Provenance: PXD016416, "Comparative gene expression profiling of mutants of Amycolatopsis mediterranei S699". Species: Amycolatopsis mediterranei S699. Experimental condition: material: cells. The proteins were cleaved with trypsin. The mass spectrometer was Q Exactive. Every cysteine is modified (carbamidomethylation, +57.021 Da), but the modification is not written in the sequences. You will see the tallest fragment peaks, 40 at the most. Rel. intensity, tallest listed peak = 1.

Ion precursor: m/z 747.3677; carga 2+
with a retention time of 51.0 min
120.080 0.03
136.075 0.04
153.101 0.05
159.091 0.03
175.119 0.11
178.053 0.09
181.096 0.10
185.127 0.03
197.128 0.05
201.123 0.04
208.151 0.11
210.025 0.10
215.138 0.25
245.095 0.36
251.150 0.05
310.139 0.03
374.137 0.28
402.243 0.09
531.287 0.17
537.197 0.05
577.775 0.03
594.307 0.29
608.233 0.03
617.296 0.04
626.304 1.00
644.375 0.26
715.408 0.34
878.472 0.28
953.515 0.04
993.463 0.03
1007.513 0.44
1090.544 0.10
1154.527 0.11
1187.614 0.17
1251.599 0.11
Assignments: y1 +R = 175.119, y3 +LN = 402.243, y4 +E = 531.287, y5 +L = 644.375, y6 +A = 715.408, y7 +Y = 878.472, y8 +E = 1007.513, y9^2 +M[+15.9949] = 577.775, y10 +P = 1251.599, y10^2 = 626.304, y9-CH4SO = 1090.544, y10-CH4SO^2 = 594.307, y10-H2O^2 = 617.296, a2 = 215.138, internal-AL = 185.127, internal-PM[+15.9949] = 245.095, internal-PM[+15.9949]E = 374.137, internal-PM[+15.9949]EY = 537.197, internal-PM[+15.9949]EYA = 608.233, Y immonium = 136.075
Likeliest peptide: ELPM[+15.9949]EYALELNR
ID confidence: 99%
Precursor error: -1.6 ppm | Protein match: Fe-S cluster assembly protein SufB (RAM_14380, A0A9R0U827) | Taxon: Amycolatopsis mediterranei